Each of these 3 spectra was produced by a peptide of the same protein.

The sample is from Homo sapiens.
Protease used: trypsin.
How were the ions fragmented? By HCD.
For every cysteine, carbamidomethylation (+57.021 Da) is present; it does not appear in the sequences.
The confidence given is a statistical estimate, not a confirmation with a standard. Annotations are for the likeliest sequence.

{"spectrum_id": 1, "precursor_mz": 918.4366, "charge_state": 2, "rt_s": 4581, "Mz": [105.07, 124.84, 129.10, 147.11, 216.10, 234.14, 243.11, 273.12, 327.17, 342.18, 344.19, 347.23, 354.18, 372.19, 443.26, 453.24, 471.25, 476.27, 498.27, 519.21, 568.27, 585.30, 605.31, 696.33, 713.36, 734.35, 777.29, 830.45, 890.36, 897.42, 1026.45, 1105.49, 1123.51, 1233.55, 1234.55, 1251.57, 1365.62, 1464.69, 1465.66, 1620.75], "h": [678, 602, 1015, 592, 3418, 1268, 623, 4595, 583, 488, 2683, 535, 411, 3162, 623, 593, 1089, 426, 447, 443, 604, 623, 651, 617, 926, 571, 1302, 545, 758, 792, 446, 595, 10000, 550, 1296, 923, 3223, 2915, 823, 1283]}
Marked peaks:
129.10	y1-18
147.11	y1
216.10	b2
234.14	y2
243.11	NQ internal
273.12	b3
342.18	VNQ internal
344.19	a4
347.23	y3
354.18	b4-18
372.19	b4
443.26	a5
453.24	b5-18
471.25	b5
476.27	y4
519.21	PEYE internal
568.27	b6-17
585.30	b6
605.31	y5
696.33	b7-17
713.36	b7
734.35	y6
777.29	PEYEEE internal
897.42	y7
1026.45	y8
1105.49	y9-18
1123.51	y9
1233.55	y10-18
1234.55	y10-17
1251.57	y10
1365.62	y11
1464.69	y12
1620.75	y14
ID: SQGVVNQPEYEEEISK (99%)

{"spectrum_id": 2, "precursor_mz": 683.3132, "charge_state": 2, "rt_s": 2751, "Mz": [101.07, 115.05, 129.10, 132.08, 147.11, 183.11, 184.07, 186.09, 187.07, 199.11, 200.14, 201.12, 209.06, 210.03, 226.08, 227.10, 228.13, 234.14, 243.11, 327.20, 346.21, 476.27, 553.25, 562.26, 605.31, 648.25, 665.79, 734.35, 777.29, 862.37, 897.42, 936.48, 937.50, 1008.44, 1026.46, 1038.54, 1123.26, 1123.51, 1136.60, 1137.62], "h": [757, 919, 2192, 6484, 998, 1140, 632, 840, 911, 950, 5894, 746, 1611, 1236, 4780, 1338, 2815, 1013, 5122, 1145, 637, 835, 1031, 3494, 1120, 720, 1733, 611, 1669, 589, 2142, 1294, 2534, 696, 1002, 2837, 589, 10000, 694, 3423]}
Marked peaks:
101.07	imm(Q)
129.10	y1-18
147.11	y1
183.11	IS-18 internal
199.11	PE-28 internal
201.12	IS internal
226.08	b2-17
227.10	PE internal
234.14	y2
243.11	b2
476.27	y4
553.25	y9-18^2
562.26	y9^2
605.31	y5
648.25	PEYEE internal
734.35	y6
777.29	PEYEEE internal
897.42	y7
1008.44	y8-18
1026.46	y8
1123.51	y9
ID: NQPEYEEEISK (99%)

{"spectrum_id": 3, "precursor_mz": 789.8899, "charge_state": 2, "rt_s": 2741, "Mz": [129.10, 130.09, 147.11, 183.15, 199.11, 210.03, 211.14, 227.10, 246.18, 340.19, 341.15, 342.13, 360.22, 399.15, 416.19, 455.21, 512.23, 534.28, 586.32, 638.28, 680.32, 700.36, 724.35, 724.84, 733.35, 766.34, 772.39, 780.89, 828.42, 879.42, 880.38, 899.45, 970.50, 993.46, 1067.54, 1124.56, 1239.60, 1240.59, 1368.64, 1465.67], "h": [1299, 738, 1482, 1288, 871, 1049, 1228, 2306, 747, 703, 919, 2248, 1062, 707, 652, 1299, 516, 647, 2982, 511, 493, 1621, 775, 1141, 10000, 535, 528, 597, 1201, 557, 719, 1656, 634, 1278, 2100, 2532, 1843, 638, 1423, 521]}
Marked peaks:
129.10	y1-18
130.09	y1-17
147.11	y1
183.15	a2
199.11	PE-28 internal
211.14	b2
227.10	PE internal
246.18	y2
340.19	b3
341.15	NPE internal
342.13	PED internal
360.22	y3
455.21	b4
512.23	b5
534.28	y10^2
586.32	y5
680.32	b7
700.36	y6
724.35	y14-18^2
724.84	y14-17^2
733.35	y14^2
780.89	parent-18^2
828.42	y7
879.42	b9
899.45	y8
970.50	y9
993.46	b10
1067.54	y10
1124.56	y11
1239.60	y12
1368.64	y13
1465.67	y14
ID: IPEDGPAAQNPENVK (99%)

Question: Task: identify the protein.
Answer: 2-oxoglutarate dehydrogenase complex component E1 (OGDH, Q02218).

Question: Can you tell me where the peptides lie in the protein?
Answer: SQGVVNQPEYEEEISK (546-561), NQPEYEEEISK (551-561), IPEDGPAAQNPENVK (885-899).

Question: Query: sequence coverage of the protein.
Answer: They cover 31 of 1023 residues (3%).